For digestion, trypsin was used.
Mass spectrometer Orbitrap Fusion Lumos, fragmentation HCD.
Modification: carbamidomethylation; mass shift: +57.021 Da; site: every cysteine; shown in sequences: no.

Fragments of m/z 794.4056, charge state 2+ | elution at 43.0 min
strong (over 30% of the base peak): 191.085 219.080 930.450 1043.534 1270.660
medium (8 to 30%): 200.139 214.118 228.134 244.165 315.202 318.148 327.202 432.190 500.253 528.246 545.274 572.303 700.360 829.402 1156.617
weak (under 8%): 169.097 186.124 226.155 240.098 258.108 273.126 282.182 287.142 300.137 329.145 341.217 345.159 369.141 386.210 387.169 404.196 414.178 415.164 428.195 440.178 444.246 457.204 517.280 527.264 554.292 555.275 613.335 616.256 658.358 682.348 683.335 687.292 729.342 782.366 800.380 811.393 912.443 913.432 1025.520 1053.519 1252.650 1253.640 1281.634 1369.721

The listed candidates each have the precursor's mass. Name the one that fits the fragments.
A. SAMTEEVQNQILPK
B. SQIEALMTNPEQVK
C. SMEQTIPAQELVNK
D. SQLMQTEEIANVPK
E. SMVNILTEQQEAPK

Candidate E: SMVNILTEQQEAPK. b and y ions that find a matching peak: 1 for A, 0 for B, 2 for C, 1 for D and 16 for E.

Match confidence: 0.99
Assignments:
  169.097 int AP
  186.124 int VN-CO
  191.085 a2
  200.139 int NI-CO
  214.118 int VN
  219.080 b2
  226.155 y2-H2O
  228.134 int NI
  240.098 int EQ-H2O
  244.165 y2
  258.108 int EQ
  300.137 b3-H2O
  315.202 y3
  318.148 b3
  327.202 int VNI
  329.145 int QEA
  341.217 int NIL
  345.159 int MVN
  404.196 a4
  414.178 b4-H2O
  415.164 b4-NH3
  432.190 b4
  444.246 y4
  457.204 int QQEA
  517.280 a5
  527.264 b5-H2O
  528.246 b5-NH3
  545.274 b5
  554.292 y5-H2O
  555.275 y5-NH3
  572.303 y5
  658.358 b6
  682.348 y6-H2O
  683.335 y6-NH3
  700.360 y6
  811.393 y7-H2O
  829.402 y7
  912.443 y8-H2O
  913.432 y8-NH3
  930.450 y8
  1025.520 y9-H2O
  1043.534 y9
  1156.617 y10
  1252.650 y11-H2O
  1253.640 y11-NH3
  1270.660 y11
  1369.721 y12